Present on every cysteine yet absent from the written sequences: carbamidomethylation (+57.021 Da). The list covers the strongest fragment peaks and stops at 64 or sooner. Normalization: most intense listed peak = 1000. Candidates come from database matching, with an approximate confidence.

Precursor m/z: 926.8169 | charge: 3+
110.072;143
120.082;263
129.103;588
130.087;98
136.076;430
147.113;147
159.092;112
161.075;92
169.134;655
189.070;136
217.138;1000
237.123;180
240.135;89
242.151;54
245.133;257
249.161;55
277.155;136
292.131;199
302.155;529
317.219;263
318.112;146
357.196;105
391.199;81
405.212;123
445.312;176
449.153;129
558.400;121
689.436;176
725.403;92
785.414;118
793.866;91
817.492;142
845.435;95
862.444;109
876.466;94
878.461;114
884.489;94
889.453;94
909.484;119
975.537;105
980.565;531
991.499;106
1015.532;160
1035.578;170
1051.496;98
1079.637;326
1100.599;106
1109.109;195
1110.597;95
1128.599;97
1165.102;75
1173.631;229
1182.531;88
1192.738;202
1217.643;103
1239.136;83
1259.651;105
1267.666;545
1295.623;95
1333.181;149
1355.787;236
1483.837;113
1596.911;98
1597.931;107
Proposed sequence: IMGMEFSEEKIQYLVYQMLKGLK (99%)
Formula: C127H204N28O35S3
Monoisotopic mass: 2777.4206 Da
Error: +3.0 ppm
Intensity explained: 71%
Bonds covered: 18 of 22
Protein's organism: Homo sapiens
Observed mass: 2777.429 Da
Order not fixed by the main ion series: S7-K10, G21-L22
Ion assignments: {"imm F": 120.082, "y1-H2O": 129.103, "y1-NH3": 130.087, "imm Y": 136.076, "y1": 147.113, "int(MG-CO)": 161.075, "int(MG)": 189.070, "a2": 217.138, "int(IQ)": 242.151, "b2": 245.133, "int(YL-CO)": 249.161, "int(YL)": 277.155, "int(QY)": 292.131, "b3": 302.155, "y3": 317.219, "int(GME)": 318.112, "int(VYQ)": 391.199, "int(IQY)": 405.212, "y4": 445.312, "int(MGME)": 449.153, "y5": 558.400, "y6": 689.436, "b13++": 793.866, "y7": 817.492, "y8": 980.565, "y17++": 1035.578, "y9": 1079.637, "y18-NH3++": 1100.599, "y18++": 1109.109, "y19-NH3++": 1165.102, "y19++": 1173.631, "b10": 1182.531, "y20++": 1239.136, "y21++": 1267.666, "b11": 1295.623, "y22++": 1333.181, "y11": 1355.787, "y12": 1483.837, "y13": 1596.911}

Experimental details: Organism of origin: Homo sapiens. Protease: trypsin. Spectra were acquired by HCD fragmentation.